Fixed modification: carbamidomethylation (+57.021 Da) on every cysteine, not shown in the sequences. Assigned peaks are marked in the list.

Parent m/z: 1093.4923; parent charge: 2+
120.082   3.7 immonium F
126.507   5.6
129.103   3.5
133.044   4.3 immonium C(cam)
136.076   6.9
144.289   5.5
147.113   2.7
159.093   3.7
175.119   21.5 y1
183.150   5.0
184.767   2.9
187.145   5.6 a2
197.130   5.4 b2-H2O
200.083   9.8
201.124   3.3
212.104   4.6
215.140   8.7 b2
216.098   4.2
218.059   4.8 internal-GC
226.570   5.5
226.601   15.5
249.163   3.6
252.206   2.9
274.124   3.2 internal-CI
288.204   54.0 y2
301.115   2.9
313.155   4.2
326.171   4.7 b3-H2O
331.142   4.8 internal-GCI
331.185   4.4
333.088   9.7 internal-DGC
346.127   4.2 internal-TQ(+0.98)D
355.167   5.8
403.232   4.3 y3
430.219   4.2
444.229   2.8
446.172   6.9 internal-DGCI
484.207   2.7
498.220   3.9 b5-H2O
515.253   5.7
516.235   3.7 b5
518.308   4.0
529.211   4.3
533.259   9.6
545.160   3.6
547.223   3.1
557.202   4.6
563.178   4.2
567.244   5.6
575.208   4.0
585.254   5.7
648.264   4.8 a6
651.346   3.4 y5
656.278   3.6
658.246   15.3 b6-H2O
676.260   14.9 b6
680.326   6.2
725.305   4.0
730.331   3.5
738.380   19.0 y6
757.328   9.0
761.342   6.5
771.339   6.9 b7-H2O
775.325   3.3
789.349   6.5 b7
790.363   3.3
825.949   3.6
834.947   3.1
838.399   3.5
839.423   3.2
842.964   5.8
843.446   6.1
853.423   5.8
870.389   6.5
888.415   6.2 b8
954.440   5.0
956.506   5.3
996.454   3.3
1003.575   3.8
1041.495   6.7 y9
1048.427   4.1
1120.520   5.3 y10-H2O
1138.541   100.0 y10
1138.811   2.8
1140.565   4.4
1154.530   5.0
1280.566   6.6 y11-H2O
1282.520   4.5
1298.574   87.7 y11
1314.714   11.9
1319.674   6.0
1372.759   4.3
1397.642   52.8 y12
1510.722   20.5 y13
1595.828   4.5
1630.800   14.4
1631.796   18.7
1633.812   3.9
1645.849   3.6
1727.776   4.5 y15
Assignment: LTQ(+0.98)DGCIVCPSTDSTFDLR (prob. 0.98)
PTMs: deamidation on Q3
Elemental formula: C90H144N24O35S2
Theoretical neutral mass: 2184.9667 Da
Explained intensity: 60%
Cleavages seen: 13 of 18
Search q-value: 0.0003
Observed mass: 2184.970 Da

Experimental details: The sample originates from Arabidopsis thaliana. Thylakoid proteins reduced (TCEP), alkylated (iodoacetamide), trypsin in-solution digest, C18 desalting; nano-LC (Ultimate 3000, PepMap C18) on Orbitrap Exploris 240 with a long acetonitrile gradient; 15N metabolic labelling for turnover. Recorded for this sample: strain: Col-0; genotype: wild type; treatment: 15N metabolic labelling. The protease used was trypsin. The peptide ions were fragmented by HCD; the mass spectrometer was Orbitrap Exploris 240.